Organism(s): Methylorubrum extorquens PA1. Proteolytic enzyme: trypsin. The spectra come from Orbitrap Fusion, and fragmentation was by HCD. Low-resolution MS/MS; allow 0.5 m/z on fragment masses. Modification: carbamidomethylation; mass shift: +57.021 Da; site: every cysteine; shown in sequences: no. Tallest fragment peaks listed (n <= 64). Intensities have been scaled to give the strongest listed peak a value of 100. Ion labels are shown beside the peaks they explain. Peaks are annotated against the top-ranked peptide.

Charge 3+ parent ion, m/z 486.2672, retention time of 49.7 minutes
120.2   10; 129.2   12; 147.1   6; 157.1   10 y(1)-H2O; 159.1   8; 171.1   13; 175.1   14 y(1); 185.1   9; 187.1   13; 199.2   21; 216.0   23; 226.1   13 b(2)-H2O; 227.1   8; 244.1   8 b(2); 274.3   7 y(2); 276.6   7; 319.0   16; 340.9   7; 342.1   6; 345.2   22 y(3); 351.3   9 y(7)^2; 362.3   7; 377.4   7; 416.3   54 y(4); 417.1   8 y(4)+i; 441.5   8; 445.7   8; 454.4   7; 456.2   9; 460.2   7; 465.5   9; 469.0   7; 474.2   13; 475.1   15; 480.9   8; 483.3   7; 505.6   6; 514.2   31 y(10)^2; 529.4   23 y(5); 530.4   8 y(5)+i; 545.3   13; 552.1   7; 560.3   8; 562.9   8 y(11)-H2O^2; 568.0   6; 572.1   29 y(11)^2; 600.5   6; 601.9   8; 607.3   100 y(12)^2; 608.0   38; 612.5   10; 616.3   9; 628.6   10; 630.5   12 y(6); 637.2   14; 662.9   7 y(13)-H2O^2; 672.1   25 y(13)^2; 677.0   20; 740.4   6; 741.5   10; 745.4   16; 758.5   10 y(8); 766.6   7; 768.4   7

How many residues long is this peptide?
Number of residues: 14.

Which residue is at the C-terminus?
Arginine (R)

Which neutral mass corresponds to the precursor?
Neutral mass = 3 × (m/z − 1.00728) = 1455.780 Da.

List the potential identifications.
NEADRLGATLAAVR 0.99